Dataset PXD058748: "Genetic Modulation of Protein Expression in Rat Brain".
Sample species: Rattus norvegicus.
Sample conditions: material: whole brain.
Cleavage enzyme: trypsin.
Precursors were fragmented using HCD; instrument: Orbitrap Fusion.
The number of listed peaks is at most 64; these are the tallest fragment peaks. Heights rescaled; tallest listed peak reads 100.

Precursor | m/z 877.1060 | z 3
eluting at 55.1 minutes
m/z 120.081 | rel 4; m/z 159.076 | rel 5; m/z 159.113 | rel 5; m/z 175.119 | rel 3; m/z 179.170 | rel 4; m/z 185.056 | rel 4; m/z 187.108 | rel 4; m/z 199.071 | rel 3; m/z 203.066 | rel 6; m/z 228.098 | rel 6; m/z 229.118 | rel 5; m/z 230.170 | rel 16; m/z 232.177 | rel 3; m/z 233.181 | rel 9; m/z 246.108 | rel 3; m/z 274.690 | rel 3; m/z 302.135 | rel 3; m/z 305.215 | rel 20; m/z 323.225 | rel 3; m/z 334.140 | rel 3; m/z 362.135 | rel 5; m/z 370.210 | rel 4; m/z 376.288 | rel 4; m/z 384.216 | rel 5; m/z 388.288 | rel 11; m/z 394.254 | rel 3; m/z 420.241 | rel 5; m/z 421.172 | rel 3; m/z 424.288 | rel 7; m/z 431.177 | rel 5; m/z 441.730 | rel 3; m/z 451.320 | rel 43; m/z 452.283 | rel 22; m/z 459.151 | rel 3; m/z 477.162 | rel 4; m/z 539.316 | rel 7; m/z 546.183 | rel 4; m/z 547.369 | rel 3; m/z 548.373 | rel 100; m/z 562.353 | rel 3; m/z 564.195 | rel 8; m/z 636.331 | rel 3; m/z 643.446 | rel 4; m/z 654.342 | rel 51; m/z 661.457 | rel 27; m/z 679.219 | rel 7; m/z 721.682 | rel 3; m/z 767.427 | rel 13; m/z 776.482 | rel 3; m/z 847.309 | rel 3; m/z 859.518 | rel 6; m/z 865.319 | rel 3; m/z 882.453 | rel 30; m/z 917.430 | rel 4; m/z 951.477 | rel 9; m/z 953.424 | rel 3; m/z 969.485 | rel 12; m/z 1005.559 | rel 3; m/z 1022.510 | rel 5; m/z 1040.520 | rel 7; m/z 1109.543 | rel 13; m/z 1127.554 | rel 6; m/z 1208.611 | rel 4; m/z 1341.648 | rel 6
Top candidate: (tmtpro)-FSDLDSASVDSDM(ox)YDLPK(tmtpro), 0.90
Modifications: a TMTpro tag on the N-terminus, oxidation on M13 and a TMTpro tag on K18 | Bonds covered: 13 of 17 | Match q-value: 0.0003 | Protein: Emerin (Emd, Q63190) | Residues: 62-79 | Taxon: Rattus norvegicus | Precursor neutral mass: 2628.296 Da | Order taken from the database: V9-D10, S11-Y14
Marked peaks:
m/z 120.081 | rel 4 | assignment immonium F; m/z 159.076 | rel 5 | assignment int SA; m/z 159.113 | rel 5 | assignment int SV-CO; m/z 175.119 | rel 3 | assignment unassigned; m/z 179.170 | rel 4 | assignment unassigned; m/z 185.056 | rel 4 | assignment int SD-H2O; m/z 187.108 | rel 4 | assignment int SV; m/z 199.071 | rel 3 | assignment unassigned; m/z 203.066 | rel 6 | assignment int SD; m/z 228.098 | rel 6 | assignment int SAS-H2O; m/z 229.118 | rel 5 | assignment int DL; m/z 230.170 | rel 16 | assignment unassigned; m/z 232.177 | rel 3 | assignment unassigned; m/z 233.181 | rel 9 | assignment unassigned; m/z 246.108 | rel 3 | assignment int SAS; m/z 274.690 | rel 3 | assignment y2++; m/z 302.135 | rel 3 | assignment int SVD; m/z 305.215 | rel 20 | assignment intact tag; m/z 323.225 | rel 3 | assignment unassigned; m/z 334.140 | rel 3 | assignment unassigned; m/z 362.135 | rel 5 | assignment unassigned; m/z 370.210 | rel 4 | assignment unassigned; m/z 376.288 | rel 4 | assignment unassigned; m/z 384.216 | rel 5 | assignment unassigned; m/z 388.288 | rel 11 | assignment unassigned; m/z 394.254 | rel 3 | assignment unassigned; m/z 420.241 | rel 5 | assignment unassigned; m/z 421.172 | rel 3 | assignment unassigned; m/z 424.288 | rel 7 | assignment a1+; m/z 431.177 | rel 5 | assignment int SDLD; m/z 441.730 | rel 3 | assignment unassigned; m/z 451.320 | rel 43 | assignment y1+; m/z 452.283 | rel 22 | assignment b1+; m/z 459.151 | rel 3 | assignment unassigned; m/z 477.162 | rel 4 | assignment unassigned; m/z 539.316 | rel 7 | assignment b2+; m/z 546.183 | rel 4 | assignment unassigned; m/z 547.369 | rel 3 | assignment unassigned; m/z 548.373 | rel 100 | assignment y2+; m/z 562.353 | rel 3 | assignment unassigned; m/z 564.195 | rel 8 | assignment unassigned; m/z 636.331 | rel 3 | assignment b3-H2O+; m/z 643.446 | rel 4 | assignment y3-H2O+; m/z 654.342 | rel 51 | assignment b3+; m/z 661.457 | rel 27 | assignment y3+; m/z 679.219 | rel 7 | assignment unassigned; m/z 721.682 | rel 3 | assignment unassigned; m/z 767.427 | rel 13 | assignment b4+; m/z 776.482 | rel 3 | assignment y4+; m/z 847.309 | rel 3 | assignment unassigned; m/z 859.518 | rel 6 | assignment unassigned; m/z 865.319 | rel 3 | assignment unassigned; m/z 882.453 | rel 30 | assignment b5+; m/z 917.430 | rel 4 | assignment unassigned; m/z 951.477 | rel 9 | assignment b6-H2O+; m/z 953.424 | rel 3 | assignment unassigned; m/z 969.485 | rel 12 | assignment b6+; m/z 1005.559 | rel 3 | assignment unassigned; m/z 1022.510 | rel 5 | assignment b7-H2O+; m/z 1040.520 | rel 7 | assignment b7+; m/z 1109.543 | rel 13 | assignment b8-H2O+; m/z 1127.554 | rel 6 | assignment b8+; m/z 1208.611 | rel 4 | assignment b9-H2O+; m/z 1341.648 | rel 6 | assignment b10+